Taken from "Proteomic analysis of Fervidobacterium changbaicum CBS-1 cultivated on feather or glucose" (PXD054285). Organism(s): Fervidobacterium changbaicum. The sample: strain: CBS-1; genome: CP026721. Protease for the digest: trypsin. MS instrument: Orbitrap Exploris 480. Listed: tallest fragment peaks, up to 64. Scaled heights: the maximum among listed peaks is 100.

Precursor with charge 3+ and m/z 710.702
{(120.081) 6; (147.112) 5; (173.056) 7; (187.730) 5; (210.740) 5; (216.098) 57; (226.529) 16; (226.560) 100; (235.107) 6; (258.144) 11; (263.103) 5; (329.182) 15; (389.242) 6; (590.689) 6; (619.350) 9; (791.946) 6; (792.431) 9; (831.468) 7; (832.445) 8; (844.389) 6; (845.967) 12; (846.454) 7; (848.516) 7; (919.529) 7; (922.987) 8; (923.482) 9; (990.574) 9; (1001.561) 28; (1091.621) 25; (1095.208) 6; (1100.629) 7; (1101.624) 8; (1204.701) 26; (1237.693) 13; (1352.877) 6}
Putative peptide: DGIDFMTIHVGITQNVLEK, confident
Modified residues: none | Chemical formula: C94H152N24O30S | Calculated monoisotopic mass: 2129.0827 Da | Observed mass: 2129.084 Da
Identified fragments: 147.112 is y1, 389.242 is y3, 831.468 is y7, 1001.561 is y9, 1100.629 is y10, 1237.693 is y11, 619.350 is y11++, 791.946 is y14++, 922.987 is y16++, 173.056 is b2, 258.144 is a3, 120.081 is immonium F, 923.482 is y16++ 13C, 1101.624 is y10 13C